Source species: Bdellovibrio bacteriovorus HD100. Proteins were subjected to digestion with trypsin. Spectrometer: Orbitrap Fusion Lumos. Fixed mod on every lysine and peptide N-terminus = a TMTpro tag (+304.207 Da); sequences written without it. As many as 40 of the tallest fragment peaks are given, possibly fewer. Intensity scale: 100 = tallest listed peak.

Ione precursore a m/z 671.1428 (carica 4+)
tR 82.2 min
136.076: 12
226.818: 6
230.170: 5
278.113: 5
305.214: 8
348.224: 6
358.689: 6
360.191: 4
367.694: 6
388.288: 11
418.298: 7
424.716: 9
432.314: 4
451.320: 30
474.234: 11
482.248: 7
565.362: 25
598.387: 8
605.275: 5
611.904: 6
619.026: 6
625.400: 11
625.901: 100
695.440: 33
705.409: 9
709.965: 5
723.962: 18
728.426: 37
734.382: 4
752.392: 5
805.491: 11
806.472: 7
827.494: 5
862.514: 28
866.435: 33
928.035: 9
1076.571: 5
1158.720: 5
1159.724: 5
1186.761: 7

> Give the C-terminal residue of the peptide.
Lysine, symbol K.

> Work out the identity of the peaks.
* 625.901 = b6^2
* 728.426 = y3
* 451.320 = y1
* 862.514 = b10^2
* 565.362 = y2
* 723.962 = b8^2
* 136.076 = imm(Y)
* 474.234 = internal PVYN
* 805.491 = b9^2
* 928.035 = b11^2
* 705.409 = b4
* 305.214 = tag ion
* 418.298 = b1
* 827.494 = y4
* 605.275 = internal PVYNM
* 278.113 = internal YN
* 360.191 = internal PVY

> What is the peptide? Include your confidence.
{"IAESIKPVYNMVYNK": 0.99}
Probably mixed in: MNTTNPLLQPFK, 3+, precursor 671.39. Ions: y2 598.387, y3 695.440, b4 752.392, b5 866.435, b7 1076.571